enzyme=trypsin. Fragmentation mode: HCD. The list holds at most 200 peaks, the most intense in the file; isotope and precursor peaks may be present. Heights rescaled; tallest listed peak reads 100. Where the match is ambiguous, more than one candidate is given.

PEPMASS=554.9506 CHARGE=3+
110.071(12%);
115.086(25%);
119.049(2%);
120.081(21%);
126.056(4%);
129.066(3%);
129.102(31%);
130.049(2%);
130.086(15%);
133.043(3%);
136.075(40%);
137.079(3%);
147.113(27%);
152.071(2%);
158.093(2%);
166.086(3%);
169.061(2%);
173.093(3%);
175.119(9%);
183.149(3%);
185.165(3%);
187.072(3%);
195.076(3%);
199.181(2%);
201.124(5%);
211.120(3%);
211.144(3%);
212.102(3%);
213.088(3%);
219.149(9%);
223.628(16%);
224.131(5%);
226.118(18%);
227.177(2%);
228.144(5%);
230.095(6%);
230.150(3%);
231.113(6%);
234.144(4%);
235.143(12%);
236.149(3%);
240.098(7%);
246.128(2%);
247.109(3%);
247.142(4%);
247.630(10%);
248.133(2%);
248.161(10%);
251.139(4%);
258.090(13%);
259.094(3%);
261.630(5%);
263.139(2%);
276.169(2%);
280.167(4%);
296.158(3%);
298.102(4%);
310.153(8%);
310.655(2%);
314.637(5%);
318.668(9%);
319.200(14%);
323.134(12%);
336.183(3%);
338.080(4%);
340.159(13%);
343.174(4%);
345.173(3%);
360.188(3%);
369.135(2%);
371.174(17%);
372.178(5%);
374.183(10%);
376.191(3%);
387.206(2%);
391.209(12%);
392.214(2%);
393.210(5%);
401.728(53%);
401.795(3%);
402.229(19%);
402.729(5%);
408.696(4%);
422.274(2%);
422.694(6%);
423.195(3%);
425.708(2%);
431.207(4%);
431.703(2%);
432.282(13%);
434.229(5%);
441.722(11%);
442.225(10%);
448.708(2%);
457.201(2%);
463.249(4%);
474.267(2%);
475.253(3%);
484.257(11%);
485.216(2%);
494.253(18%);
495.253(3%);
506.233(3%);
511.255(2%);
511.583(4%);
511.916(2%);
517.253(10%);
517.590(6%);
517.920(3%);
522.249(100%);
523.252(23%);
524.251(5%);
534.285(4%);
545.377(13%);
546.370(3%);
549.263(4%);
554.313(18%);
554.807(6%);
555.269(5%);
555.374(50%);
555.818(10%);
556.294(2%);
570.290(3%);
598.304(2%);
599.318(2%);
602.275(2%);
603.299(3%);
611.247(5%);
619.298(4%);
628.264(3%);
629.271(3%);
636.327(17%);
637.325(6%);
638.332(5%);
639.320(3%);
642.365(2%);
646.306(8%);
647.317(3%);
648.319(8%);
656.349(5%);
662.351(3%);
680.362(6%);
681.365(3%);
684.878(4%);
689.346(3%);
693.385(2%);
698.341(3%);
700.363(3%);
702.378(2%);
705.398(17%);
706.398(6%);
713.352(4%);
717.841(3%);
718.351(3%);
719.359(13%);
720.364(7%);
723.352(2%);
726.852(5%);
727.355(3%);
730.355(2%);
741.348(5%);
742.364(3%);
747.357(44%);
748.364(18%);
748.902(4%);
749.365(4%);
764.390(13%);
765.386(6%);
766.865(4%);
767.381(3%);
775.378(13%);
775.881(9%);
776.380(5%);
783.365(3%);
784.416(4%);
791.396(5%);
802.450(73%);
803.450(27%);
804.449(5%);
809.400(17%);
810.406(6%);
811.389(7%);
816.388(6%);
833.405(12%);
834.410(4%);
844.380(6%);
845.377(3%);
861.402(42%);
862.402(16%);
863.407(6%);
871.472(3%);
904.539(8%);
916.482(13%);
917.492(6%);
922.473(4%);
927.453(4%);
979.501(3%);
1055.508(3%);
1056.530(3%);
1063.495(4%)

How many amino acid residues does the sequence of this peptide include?
Length: 14 residues.

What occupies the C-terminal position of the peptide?
Lysine, i.e. K.

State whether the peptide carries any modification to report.
Yes; carbamidomethylation on C9.

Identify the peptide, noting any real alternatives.
ARYMPQNPC[+57.0215]IIATK
Estimated confidence: very high
Alternative assignments: none

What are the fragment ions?
129.10 is y1-H2O, 130.09 is y1-NH3, 133.04 is immonium C(cam), 136.08 is immonium Y, 137.08 is immonium Y iso1, 147.11 is y1, 173.09 is AT internal, 199.18 is II-CO internal, 211.12 is b2-NH3, 212.10 is NP internal, 226.12 is PQ internal, 227.18 is II internal, 228.14 is b2, 230.10 is PC[+57.0215]-CO internal, 230.15 is y2-H2O, 248.16 is y2, 258.09 is PC[+57.0215] internal, 259.09 is PC[+57.0215] internal iso1, 261.63 is b4^2, 310.15 is b5^2, 310.66 is b5^2 iso1, 319.20 is y3, 340.16 is PQN internal, 371.17 is PC[+57.0215]I internal, 372.18 is PC[+57.0215]I internal iso1, 374.18 is b6^2, 387.21 is C[+57.0215]II internal, 391.21 is b3, 392.21 is b3 iso1, 393.21 is y7-NH3^2, 401.73 is y7^2, 402.23 is y7^2 iso1, 402.73 is y7^2 iso2, 422.69 is b7-NH3^2, 423.20 is b7-NH3^2 iso1, 431.21 is b7^2, 432.28 is y4, 484.26 is PC[+57.0215]II internal, 485.22 is NPC[+57.0215]I internal, 494.25 is a4, 495.25 is a4 iso1, 522.25 is b4, 523.25 is b4 iso1, 524.25 is b4 iso2, 602.28 is b5-NH3, 619.30 is b5, 705.40 is y6, 706.40 is y6 iso1, 747.36 is b6, 748.36 is b6 iso1, 749.37 is b6 iso2, 802.45 is y7, 803.45 is y7 iso1, 804.45 is y7 iso2, 833.41 is a7, 834.41 is a7 iso1, 844.38 is b7-NH3, 845.38 is b7-NH3 iso1, 861.40 is b7, 862.40 is b7 iso1, 863.41 is b7 iso2, 916.48 is y8, 917.49 is y8 iso1
Looks chimeric with: FVEVM[+15.9949]TEYNATQSK, 3+, precursor 554.93. Ions: 234.14 is y2, 247.14 is b2, 463.25 is y4, 475.25 is b4, 534.29 is y5, 811.39 is y7